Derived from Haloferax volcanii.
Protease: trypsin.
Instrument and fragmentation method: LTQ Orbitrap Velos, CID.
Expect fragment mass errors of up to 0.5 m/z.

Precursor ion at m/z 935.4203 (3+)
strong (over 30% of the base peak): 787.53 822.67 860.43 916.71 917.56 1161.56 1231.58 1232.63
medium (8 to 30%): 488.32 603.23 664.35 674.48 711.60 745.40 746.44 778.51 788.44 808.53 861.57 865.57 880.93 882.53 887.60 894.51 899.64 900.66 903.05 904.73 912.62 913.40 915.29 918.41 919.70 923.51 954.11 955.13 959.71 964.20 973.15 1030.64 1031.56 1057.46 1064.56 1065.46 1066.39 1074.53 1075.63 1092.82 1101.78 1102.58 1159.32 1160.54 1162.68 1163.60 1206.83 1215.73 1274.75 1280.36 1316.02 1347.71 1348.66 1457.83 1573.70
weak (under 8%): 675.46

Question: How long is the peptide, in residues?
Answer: It has 27 residues.

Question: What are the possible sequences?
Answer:
1. GSSSSDKPVADEAPEWSDVDAADIEAR 99%

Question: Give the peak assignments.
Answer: 488.32 -> y4 | 603.23 -> y5 | 674.48 -> y6 or y12^2 | 745.40 -> y7 | 778.51 -> y14-18^2 | 787.53 -> y14^2 | 822.67 -> b16^2 or y15^2 | 860.43 -> y8 | 861.57 -> y8+i | 887.60 -> y16^2 or y25^3 | 916.71 -> y26^3 | 923.51 -> b18^2 | 973.15 -> b19^2 | 1030.64 -> b20^2 | 1031.56 -> b11 | 1074.53 -> y10 | 1075.63 -> y10+i | 1101.78 -> b22^2 | 1159.32 -> b23^2 | 1161.56 -> y11 | 1162.68 -> y11+i | 1215.73 -> b24^2 | 1231.58 -> b13 | 1232.63 -> b13+i | 1280.36 -> b25^2 | 1347.71 -> y12 | 1348.66 -> y12+i | 1573.70 -> y14

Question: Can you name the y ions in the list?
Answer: y4, y5, y7, y8, y10, y11, y12, y14 and y26.